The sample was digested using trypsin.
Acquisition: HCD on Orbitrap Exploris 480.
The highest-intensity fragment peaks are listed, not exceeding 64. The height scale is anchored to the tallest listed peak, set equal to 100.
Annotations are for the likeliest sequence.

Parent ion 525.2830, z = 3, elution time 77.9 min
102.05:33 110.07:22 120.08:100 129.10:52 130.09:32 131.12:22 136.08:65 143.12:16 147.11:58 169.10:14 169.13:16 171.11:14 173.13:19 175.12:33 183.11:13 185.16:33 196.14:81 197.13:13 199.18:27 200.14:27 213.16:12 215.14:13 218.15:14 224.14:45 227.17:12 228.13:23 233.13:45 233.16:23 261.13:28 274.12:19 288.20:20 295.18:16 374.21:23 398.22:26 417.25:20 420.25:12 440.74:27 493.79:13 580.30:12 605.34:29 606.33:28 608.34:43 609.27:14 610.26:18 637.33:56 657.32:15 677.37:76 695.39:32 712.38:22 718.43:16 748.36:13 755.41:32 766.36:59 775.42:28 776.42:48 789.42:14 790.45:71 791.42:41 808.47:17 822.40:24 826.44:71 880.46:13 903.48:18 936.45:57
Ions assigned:
m/z 102.05: imm. E
m/z 110.07: imm. H
m/z 120.08: imm. F
m/z 136.08: imm. Y
m/z 175.12: y1
m/z 233.16: a2
m/z 288.20: y2
m/z 398.22: b3
m/z 417.25: y3
m/z 580.30: y4
m/z 637.33: y5
m/z 677.37: b6-H2O
m/z 695.39: b6
m/z 748.36: y6-H2O
m/z 766.36: y6
m/z 808.47: b7
ID: IFHPSLLEGYELR
Estimated confidence: near certain, 99%
Mods: none
Monoisotopic mass: 1572.8300 Da
Precursor mass error: -1.8 ppm
Explained intensity: 31%
Bonds covered: 8 of 12
Residues whose order the peaks leave open: I1-H3, P4-L6